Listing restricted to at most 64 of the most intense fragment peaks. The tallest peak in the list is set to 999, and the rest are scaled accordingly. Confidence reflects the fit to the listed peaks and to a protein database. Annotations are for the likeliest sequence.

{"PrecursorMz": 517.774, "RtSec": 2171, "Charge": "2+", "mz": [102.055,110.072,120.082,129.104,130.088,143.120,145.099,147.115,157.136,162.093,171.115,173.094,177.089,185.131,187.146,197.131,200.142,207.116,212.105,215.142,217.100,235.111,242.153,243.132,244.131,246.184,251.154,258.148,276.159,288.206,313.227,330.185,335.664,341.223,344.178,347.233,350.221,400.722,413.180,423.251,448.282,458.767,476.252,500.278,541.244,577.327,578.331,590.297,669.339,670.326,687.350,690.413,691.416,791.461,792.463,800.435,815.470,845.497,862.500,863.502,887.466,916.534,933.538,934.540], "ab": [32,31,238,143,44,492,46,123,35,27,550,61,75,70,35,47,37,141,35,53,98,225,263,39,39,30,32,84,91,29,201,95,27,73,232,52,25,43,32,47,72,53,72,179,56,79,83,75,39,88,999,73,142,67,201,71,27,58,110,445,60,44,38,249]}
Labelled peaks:
ion	m/z
y1	147.115
y4	476.252
y5	590.297
y6	687.350
y6²⁺	344.178
y7	800.435
y7²⁺	400.722
y8	887.466
b2	235.111
y1-H2O	129.104
y1-NH3	130.088
y2-NH3	258.148
y6-H2O	669.339
y6-NH3	670.326
y6-NH3²⁺	335.664
b2-H2O	217.100
b3-H2O	330.185
a2	207.116
internal PNSN	413.180
internal PNSNQ	541.244
immonium F	120.082
Possible peptides:
1. FSIPNSNQK (prob. 99%)
PTMs: none; Share of listed intensity explained: 40%; Backbone bonds with an ion: 6 of 8; From protein: Cytochrome B (KIJ07_03215, A0ABS7V287); Location: 414-422; Protein's organism: Leuconostoc gelidum; Precursor neutral mass: 1033.533 Da
Probably mixed in: VAATLETTVK, charge 2, m/z 516.81; its peaks: b2 171.115, b3 242.153, y2 246.184, y3 347.233, y4 448.282, y5 577.327, y6 690.413, y7 791.461, y8 862.500, y9 933.538

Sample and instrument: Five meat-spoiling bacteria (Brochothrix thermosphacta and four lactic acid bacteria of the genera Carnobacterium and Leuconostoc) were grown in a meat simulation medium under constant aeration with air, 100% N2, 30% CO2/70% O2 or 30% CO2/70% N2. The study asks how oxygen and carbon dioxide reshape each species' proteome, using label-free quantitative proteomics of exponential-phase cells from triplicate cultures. Experimental condition: material: bacterial cells; medium: meat simulation medium; time: exponential growth phase. Digestion: trypsin. The peptide ions were fragmented by HCD; the mass spectrometer was Q Exactive HF-X.